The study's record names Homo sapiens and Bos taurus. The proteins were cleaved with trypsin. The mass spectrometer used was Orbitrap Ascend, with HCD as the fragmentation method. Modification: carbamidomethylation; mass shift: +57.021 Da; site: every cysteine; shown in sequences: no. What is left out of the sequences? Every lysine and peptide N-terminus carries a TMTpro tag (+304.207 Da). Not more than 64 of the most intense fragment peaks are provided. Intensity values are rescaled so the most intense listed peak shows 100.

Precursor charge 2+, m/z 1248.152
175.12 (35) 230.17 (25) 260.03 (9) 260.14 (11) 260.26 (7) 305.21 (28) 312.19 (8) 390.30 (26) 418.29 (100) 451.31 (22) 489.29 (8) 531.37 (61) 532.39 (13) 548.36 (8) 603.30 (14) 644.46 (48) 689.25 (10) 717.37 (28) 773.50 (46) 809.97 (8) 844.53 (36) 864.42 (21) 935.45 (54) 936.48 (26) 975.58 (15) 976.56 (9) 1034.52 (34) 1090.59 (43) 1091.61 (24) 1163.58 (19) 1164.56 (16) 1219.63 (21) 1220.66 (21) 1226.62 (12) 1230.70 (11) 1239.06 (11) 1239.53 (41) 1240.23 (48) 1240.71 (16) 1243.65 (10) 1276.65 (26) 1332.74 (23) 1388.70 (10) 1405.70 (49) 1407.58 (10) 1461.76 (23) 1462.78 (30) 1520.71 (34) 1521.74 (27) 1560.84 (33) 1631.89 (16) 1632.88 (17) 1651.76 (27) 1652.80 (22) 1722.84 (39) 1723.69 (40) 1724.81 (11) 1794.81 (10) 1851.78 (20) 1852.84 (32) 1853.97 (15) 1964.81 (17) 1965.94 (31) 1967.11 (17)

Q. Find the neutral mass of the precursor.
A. Neutral mass: 2494.289 Da; formula: (m/z − 1.00728) × 2.

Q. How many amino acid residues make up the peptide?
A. Its length is 19 residues.

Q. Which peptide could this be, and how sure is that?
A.
- LLLEAMDELEVAFNNTNVR: 99%

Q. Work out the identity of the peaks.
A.
- y1, 175.12
- intact tag, 305.21
- a1, 390.30
- b1, 418.29
- b2, 531.37
- y5, 603.30
- b3, 644.46
- y6, 717.37
- b4, 773.50
- b5, 844.53
- y7, 864.42
- y8, 935.45
- b6, 975.58
- y9, 1034.52
- b7, 1090.59
- y10, 1163.58
- b8, 1219.63
- y11, 1276.65
- b9, 1332.74
- y12-17, 1388.70
- y12, 1405.70
- b10, 1461.76
- y13, 1520.71
- b11, 1560.84
- b12, 1631.89
- y14, 1651.76
- y15, 1722.84

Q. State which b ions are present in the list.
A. b1, b2, b3, b4, b5, b6, b7, b8, b9, b10, b11 and b12.

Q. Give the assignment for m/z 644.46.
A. m/z 644.46 = b3; the first 3 residues (LLL), charge 1+.

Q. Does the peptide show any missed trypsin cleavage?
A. It has none.

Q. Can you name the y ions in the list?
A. y1, y5, y6, y7, y8, y9, y10, y11, y12, y13, y14 and y15.